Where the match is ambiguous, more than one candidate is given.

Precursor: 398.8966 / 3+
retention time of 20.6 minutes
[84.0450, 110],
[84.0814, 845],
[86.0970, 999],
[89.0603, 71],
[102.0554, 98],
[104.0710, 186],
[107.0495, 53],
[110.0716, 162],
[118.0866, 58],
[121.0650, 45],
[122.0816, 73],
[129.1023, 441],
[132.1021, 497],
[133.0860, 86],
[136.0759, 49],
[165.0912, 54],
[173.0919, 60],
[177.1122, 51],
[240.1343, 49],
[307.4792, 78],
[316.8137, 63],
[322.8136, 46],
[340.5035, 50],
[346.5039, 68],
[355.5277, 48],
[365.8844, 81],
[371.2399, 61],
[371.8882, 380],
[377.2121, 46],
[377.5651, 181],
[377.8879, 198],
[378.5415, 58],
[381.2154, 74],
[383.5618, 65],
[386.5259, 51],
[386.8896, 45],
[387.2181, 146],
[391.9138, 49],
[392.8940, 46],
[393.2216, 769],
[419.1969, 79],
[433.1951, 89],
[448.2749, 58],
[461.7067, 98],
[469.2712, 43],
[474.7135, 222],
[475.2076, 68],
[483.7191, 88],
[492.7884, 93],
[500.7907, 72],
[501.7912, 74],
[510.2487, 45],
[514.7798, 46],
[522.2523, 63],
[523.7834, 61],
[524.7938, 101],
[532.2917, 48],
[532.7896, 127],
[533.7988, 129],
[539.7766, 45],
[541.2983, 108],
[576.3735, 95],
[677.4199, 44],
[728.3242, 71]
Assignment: KEM(+15.99)LTKKSTL
Probability: 99%
Formula: C51H95N13O17S | Backbone bonds with an ion: 6 of 9 | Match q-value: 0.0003 | Organism: Homo sapiens | Order taken from the database: M3-L4, K7-T9
Identified fragments:
mz,ion
84.0450,imm E-H2O
84.0814,imm K-NH3
86.0970,imm L/I
102.0554,imm E
121.0650,b2-NH3²⁺
132.1021,y1
240.1343,b2-H2O
377.5651,p-CH4SO³⁺
392.8940,p-H2O³⁺
393.2216,p-NH3³⁺
448.2749,y4
469.2712,y8²⁺
523.7834,b9-NH3²⁺
524.7938,y9-H2O²⁺
532.2917,b9²⁺
533.7988,y9²⁺
576.3735,y5
677.4199,y6

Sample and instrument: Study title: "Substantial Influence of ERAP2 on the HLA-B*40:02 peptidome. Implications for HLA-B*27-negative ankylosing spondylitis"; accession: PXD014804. The sample is from Homo sapiens. Sample conditions: strain: HMy2.C1R transfected with HLA-B*40:02; material: B lymphoblastoid cells; extract: HLA class I-bound peptides (W6/32 immunoaffinity, acid elution). These peptides were analyzed without prior protease digestion. How were the spectra acquired? On Q Exactive, using HCD.